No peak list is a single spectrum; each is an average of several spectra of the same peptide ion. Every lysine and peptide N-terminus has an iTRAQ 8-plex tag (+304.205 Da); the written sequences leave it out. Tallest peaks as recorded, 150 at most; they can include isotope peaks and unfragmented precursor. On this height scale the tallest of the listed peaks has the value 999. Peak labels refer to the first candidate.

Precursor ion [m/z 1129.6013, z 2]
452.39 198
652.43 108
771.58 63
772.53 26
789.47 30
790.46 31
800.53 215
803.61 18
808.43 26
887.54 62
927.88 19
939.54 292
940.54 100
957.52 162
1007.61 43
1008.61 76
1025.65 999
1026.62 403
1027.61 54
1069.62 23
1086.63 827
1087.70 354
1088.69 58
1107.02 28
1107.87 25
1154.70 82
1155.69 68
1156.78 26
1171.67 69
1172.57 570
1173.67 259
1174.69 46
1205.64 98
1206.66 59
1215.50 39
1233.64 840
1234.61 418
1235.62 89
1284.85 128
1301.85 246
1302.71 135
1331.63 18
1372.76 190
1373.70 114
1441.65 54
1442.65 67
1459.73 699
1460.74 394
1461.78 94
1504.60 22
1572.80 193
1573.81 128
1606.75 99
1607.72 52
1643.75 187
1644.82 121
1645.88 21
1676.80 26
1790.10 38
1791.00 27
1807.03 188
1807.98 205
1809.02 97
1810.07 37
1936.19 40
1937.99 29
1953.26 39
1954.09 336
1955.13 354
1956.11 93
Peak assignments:
  652.43 y3
  1025.65 y6
  1172.57 y7
  1301.85 y8
  1372.76 y9
  1459.73 y10
  1572.80 y11
  1643.75 y12
  1807.03 y13
  452.39 b1
  957.52 b6
  1086.63 b7
  1233.64 b8
  1606.75 b11
  1007.61 y6-H2O
  1008.61 y6-NH3
  1154.70 y7-H2O
  939.54 b6-H2O
  1215.50 b8-H2O
  1676.80 b12-NH3
  771.58 a4
  1205.64 a8
  940.54 b6-H2O isotope
  1026.62 y6 isotope
  1087.70 b7 isotope
  1173.67 y7 isotope
  1234.61 b8 isotope
  1302.71 y8 isotope
  1373.70 y9 isotope
  1460.74 y10 isotope
  1573.81 y11 isotope
  1607.72 b11 isotope
  1644.82 y12 isotope
Best match: FYAISAEFPEFSNK - 0.99
Mods: only the fixed ones
Theoretical neutral mass: 2257.1880 Da
Order taken from the database: P9-F11, S12-K14

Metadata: Biological source: Arabidopsis thaliana. The peptide ions were fragmented by CID. Fragment tolerance: 0.5 m/z.